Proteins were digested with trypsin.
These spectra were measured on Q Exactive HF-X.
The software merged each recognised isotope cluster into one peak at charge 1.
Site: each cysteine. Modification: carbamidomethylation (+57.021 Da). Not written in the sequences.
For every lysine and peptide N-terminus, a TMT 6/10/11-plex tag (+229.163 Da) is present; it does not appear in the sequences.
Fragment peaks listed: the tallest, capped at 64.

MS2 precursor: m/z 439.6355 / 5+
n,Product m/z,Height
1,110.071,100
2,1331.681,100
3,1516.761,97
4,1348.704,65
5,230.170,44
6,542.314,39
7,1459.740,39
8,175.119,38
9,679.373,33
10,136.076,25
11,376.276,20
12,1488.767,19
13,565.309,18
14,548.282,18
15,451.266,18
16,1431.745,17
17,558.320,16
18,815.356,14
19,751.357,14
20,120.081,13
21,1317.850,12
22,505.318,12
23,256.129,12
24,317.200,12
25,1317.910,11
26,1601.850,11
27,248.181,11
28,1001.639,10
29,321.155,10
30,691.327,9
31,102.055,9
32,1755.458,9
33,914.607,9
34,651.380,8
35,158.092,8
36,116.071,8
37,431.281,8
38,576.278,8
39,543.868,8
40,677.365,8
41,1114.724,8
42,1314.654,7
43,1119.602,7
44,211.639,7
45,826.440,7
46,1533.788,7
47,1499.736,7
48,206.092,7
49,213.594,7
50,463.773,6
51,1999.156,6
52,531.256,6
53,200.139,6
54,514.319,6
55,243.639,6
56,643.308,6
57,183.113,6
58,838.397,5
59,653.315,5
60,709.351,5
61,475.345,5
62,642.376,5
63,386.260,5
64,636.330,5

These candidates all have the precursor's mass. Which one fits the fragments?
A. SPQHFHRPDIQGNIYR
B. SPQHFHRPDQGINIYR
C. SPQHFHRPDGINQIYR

Select B (SPQHFHRPDQGINIYR). Matched fragment ions of the b and y series: 9 for A, 11 for B and 8 for C.

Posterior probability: 99%
Fragment ions:
110.071,H immonium
1331.681,b9+
1516.761,b11+
230.170,cleaved tag
542.314,b3+
1459.740,b10+
175.119,y1+
679.373,b4+
136.076,Y immonium
1488.767,a11+
565.309,y4+
548.282,y4-NH3+
451.266,y3+
1431.745,a10+
120.081,F immonium
317.200,b1+
321.155,y2-NH3+
651.380,a4+
158.092,y1-NH3+
1314.654,b9-NH3+
1119.602,b7+
826.440,b5+
1499.736,b11-NH3+
514.319,a3+
386.260,a2+